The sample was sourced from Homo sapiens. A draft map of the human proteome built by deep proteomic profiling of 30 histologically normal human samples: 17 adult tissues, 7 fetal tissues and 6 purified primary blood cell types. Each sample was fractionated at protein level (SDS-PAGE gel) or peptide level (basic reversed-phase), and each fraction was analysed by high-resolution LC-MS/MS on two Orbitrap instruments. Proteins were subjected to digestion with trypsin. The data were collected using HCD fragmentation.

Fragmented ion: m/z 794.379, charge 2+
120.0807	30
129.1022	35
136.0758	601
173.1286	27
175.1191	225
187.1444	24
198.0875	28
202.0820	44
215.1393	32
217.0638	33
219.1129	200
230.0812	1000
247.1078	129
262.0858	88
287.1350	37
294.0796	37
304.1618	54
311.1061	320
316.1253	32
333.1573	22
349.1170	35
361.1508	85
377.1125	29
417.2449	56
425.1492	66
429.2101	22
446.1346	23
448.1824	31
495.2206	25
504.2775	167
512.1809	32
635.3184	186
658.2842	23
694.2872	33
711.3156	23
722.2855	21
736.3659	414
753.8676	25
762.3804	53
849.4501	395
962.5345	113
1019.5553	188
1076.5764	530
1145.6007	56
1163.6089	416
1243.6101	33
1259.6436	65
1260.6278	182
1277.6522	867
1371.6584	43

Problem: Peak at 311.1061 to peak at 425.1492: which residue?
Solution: The peaks are 114.0431 apart, matching asparagine (N) with residue mass 114.0429.

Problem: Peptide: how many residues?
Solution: 14 residues long.

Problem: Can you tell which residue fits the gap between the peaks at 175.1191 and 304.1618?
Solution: That is a gap of 129.0427, so it matches glutamate (E) (residue mass 129.0426).

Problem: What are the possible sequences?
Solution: YM[Oxidation]NSGGLLTMSLER (prob. 99%)

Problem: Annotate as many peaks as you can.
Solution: y1 (175.12) | y2 (304.16) | y3 (417.24) | y4 (504.28) | y5 (635.32) | y6 (736.37) | y7 (849.45) | y8 (962.53) | y9 (1019.56) | y10 (1076.58) | y11 (1163.61) | y12 (1277.65) | b2 (311.11) | b3 (425.15) | b4 (512.18) | y2-NH3 (287.14) | y11-H2O (1145.60) | y12-H2O (1259.64) | y12-NH3 (1260.63) | b2-CH4SO (247.11) | b3-CH4SO (361.15) | b4-CH4SO (448.18) | b7-NH3 (722.29) | precursor-CH4SO++ (762.38) | internal LT-CO (187.14) | internal NS (202.08) | internal LT (215.14) | internal M[Oxidation]N (262.09) | internal NSGG (316.13) | internal M[Oxidation]NS (349.12) | Imm-Y (136.08)

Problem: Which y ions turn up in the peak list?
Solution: y1, y2, y3, y4, y5, y6, y7, y8, y9, y10, y11 and y12.